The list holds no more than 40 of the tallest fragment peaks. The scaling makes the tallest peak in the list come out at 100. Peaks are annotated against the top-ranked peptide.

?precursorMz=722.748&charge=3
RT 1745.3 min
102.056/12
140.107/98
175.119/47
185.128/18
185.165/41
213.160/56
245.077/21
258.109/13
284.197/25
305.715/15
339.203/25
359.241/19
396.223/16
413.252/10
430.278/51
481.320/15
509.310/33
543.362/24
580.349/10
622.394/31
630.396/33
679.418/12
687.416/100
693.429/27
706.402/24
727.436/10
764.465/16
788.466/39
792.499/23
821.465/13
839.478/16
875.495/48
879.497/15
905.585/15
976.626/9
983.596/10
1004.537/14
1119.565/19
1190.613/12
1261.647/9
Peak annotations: 175.119 (y1 +R), 359.241 (y2 +K[+56.0262]), 430.278 (y3 +A), 543.362 (y4 +I), 630.396 (y5 +S), 687.416 (y6 +G), 788.466 (y7 +T), 875.495 (y8 +S), 1004.537 (y9 +E), 1119.565 (y10 +D), 1190.613 (y11 +A), 1261.647 (y12 +A), 213.160 (b2 +IV), 284.197 (b3 +A), 622.394 (b6 +PGK[+56.0262]), 679.418 (b7 +G), 792.499 (b8 +I), 905.585 (b9 +L), 976.626 (b10 +A), 413.252 (y3-NH3), 185.165 (a2), 185.128 (int(LA)), 245.077 (int(DE)), 258.109 (int(AAD)), 339.203 (int(PGK[+56.0262])), 396.223 (int(PGK[+56.0262]G)), 509.310 (int(PGK[+56.0262]GI)), 102.056 (imm E)
First choice: IVAPGK[+56.0262]GILAADESTGSIAK[+56.0262]R
Assignment confidence: 90%
PTMs: propionylation on K6 and propionylation on K20
Monoisotopic mass: 2165.2056 Da
Protein: Fructose-bisphosphate aldolase A (ALDOA, P04075)
Location: 23-43
Taxon: Homo sapiens
Observed mass: 2165.222 Da
Stretches of unproven order: I1-V2, P4-K6

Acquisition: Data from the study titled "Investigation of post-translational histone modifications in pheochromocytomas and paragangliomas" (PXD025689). The sample under study is from Homo sapiens. Sample details: extract: histone enrichment, propionylation and phenyl isocyanate derivatisation. Proteins were proteolysed with trypsin. Spectra from Q Exactive HF.